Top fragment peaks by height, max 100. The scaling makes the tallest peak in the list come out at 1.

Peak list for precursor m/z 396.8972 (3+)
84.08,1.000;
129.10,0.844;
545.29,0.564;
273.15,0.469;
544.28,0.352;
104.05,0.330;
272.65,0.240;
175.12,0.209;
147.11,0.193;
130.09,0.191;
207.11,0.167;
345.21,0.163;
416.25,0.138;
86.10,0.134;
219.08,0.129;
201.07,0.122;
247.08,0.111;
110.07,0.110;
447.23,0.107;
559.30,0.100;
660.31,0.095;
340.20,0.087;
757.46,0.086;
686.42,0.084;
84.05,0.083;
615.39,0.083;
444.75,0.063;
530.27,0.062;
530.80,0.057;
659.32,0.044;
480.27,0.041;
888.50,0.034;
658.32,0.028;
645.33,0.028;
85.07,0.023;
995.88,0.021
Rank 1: KTAMAAAKAPTK
Confidence: 0.99
Theoretical neutral mass: 1187.6696 Da
Intensity explained: 50%
Source protein: Large ribosomal subunit protein eL24 (Rpl24, Q8BP67)
Precursor neutral mass: 1187.670 Da
Annotation: 84.08 (imm K-NH3), 104.05 (imm M), 129.10 (y1-H2O), 130.09 (y1-NH3), 147.11 (y1), 345.21 (y3), 416.25 (y4), 444.75 (y9++), 480.27 (y10++), 530.80 (y11++), 615.39 (y6), 686.42 (y7), 757.46 (y8), 888.50 (y9)

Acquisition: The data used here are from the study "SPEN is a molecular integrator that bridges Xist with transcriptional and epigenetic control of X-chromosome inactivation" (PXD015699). Biological source: Mus musculus. Experimental condition: material: nuclear extract; extract: GFP-trap immunoprecipitate. Enzyme used for proteolysis: trypsin. Fragment spectra were generated by HCD and measured on Q Exactive HF-X.